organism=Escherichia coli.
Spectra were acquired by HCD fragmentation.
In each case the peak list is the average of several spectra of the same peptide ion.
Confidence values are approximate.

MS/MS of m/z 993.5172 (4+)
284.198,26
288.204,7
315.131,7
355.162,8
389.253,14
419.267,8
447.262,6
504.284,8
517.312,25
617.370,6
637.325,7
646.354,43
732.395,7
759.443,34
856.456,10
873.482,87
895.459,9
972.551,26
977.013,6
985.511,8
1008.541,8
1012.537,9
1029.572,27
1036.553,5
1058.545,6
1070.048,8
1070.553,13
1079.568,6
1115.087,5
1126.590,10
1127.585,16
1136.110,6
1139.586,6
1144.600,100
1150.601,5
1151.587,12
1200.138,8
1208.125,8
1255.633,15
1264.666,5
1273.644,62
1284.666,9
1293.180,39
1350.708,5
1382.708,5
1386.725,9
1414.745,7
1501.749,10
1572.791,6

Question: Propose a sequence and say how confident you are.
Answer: VALYGIDYLMKDKLAQFTSLQADLEN(deam)GVNLEQTIR
Confidence: 99%

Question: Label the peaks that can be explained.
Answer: 284.198: b3, 288.204: y2, 315.131: int QAD, 389.253: y3, 419.267: a4, 447.262: b4, 504.284: b5, 517.312: y4, 617.370: b6, 637.325: y11++, 646.354: y5, 732.395: b7, 759.443: y6, 856.456: y7-NH3, 873.482: y7, 895.459: b8, 972.551: y8, 977.013: b17-NH3++, 1008.541: b9, 1012.537: y9-NH3, 1029.572: y9, 1079.568: b19++, 1126.590: y10-H2O, 1136.110: b20++, 1139.586: b10, 1144.600: y10, 1200.138: b21++, 1255.633: y11-H2O, 1273.644: y11, 1284.666: b23-NH3++, 1293.180: b23++, 1382.708: b12, 1386.725: y12, 1501.749: y13, 1572.791: y14